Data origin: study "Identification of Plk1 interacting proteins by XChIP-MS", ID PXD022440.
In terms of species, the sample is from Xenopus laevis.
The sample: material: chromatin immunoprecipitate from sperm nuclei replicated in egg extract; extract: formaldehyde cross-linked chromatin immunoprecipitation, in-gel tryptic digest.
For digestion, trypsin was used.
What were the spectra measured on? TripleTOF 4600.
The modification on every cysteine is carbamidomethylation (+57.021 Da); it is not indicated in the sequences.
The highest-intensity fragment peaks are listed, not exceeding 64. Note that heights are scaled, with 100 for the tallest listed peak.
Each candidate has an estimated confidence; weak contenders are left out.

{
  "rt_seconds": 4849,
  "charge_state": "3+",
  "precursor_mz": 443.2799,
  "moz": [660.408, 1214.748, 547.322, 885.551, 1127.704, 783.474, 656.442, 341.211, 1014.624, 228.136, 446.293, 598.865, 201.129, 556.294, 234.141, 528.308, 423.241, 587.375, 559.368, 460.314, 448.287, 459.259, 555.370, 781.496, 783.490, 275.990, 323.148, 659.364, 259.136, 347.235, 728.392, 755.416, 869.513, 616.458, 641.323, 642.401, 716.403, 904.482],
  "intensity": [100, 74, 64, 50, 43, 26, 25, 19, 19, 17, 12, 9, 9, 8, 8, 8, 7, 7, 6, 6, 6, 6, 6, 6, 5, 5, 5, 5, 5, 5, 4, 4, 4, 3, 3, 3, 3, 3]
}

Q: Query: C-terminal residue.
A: That is lysine (K).

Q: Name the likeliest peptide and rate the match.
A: LSLTEKPVLLSK
ID confidence: confident, 99%

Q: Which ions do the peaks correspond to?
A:
ion	m/z
y2+	234.141
y3+	347.235
y8-H2O++	448.287
y4+	460.314
y11-H2O++	598.865
y6+	656.442
y9+	1014.624
y10+	1127.704
y11+	1214.748

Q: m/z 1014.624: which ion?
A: The ion y9+ accounts for m/z 1014.624: the last 9 residues (TEKPVLLSK), charge 1+.

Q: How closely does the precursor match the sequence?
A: Error +4.2 ppm vs. calculated m/z 443.2780.